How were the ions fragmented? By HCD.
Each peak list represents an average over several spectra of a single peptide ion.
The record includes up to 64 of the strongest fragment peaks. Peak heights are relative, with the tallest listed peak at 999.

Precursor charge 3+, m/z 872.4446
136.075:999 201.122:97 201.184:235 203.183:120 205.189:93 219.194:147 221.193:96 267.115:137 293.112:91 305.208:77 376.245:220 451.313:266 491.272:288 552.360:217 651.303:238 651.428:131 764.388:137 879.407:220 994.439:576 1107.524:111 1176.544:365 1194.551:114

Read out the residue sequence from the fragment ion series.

The precursor has m/z 872.4446 and charge 3+, which gives a neutral mass of 2614.312 Da.

y ladder, starting at 19.018 for water plus a proton, read from the C-terminus:
y1 451.313: +432.295 = K(+304.21)
y2 552.360: +101.047 = T
y3 651.428: +99.068 = V
Mass difference, last y ion to MH+: 1963.89 = an unassigned stretch

With a proton (1.007) as the starting point, the b ladder from the N-terminus reads:
b1 376.245: +375.238 = A with the terminal +304.21
b2 491.272: +115.027 = D
b ion 651.303: +160.031 = possibly C + G
b ion 764.388: +113.085 = L/I
b ion 879.407: +115.019 = D
b ion 994.439: +115.032 = D
b ion 1107.524: +113.085 = L/I
b ion 1194.551: +87.027 = S

Given the precursor mass, the b ion at 1194.551 and the y ion at 651.428 break bonds that are 770.35 apart: an unassigned stretch

These singly charged ions give only part of the sequence: [iTRAQ8plex]-AD[160.031 Da]LDDLS[770.35 Da]VTK[iTRAQ8plex]. L is written for L/I.

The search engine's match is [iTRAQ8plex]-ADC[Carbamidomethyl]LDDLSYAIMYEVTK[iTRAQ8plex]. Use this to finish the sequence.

160.031 Da is C[Carbamidomethyl], whose residues add up to 160.031.
770.35 Da is YAIMYE, whose residues add up to 770.331.
Whole peptide: calculated 2614.312 Da, measured 2614.312.

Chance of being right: 0.99
Fragment annotation:
  451.31 y1
  552.36 y2
  651.43 y3
  376.25 b1
  491.27 b2
  651.30 b3
  764.39 b4
  879.41 b5
  994.44 b6
  1107.52 b7
  1194.55 b8
  1176.54 b8-H2O
  201.12 int LS
  293.11 int YE
  136.08 Imm-Y
  305.21 intact tag